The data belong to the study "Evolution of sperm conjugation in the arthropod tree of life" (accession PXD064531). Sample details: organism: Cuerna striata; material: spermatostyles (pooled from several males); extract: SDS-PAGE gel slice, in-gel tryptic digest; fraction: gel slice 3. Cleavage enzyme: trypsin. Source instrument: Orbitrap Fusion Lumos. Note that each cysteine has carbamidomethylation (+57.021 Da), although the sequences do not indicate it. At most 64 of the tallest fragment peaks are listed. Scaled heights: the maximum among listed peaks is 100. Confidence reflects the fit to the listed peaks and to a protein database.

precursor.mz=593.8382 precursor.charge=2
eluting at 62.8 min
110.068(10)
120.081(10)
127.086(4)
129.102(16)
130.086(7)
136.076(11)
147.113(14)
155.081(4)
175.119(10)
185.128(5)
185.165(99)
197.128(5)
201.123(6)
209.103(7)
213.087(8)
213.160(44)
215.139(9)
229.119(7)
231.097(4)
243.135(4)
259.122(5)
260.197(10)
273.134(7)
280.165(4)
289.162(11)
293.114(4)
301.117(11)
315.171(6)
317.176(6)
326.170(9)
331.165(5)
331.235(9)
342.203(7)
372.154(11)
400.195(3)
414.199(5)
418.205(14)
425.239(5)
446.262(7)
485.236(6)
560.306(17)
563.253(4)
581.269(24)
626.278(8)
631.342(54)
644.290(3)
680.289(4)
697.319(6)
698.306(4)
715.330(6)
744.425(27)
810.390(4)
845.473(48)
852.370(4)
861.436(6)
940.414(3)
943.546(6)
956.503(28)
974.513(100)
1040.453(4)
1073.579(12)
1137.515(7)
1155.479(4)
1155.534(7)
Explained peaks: 129.10: y1-H2O | 130.09: y1-NH3 | 147.11: y1 | 185.13: internal-LA | 185.17: a2 | 197.13: internal-TL-H2O | 201.12: internal-VE-CO | 213.09: internal-ET-H2O | 213.16: b2 | 215.14: internal-TL | 229.12: internal-VE | 231.10: internal-ET | 260.20: y2 | 301.12: internal-AND | 331.24: y3 | 342.20: b3 | 372.15: internal-ANDA | 414.20: internal-LAND | 425.24: b4-H2O | 446.26: y4 | 560.31: y5 | 631.34: y6 | 744.43: y7 | 845.47: y8 | 956.50: y9-H2O | 974.51: y9 | 1073.58: y10
Proposed sequence: LVETLANDAIK (confidence 0.99)
Modifications: none
Formula: C52H91N13O18
Theoretical neutral mass: 1185.6605 Da
Error: +1.1 ppm
Matched intensity: 70%
Bond coverage: 10 of 10
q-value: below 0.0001
Source protein: 6-phosphogluconolactonase (g.15493, A0A1B6H374)
Neutral mass: 1185.662 Da
Order not fixed by the main ion series: none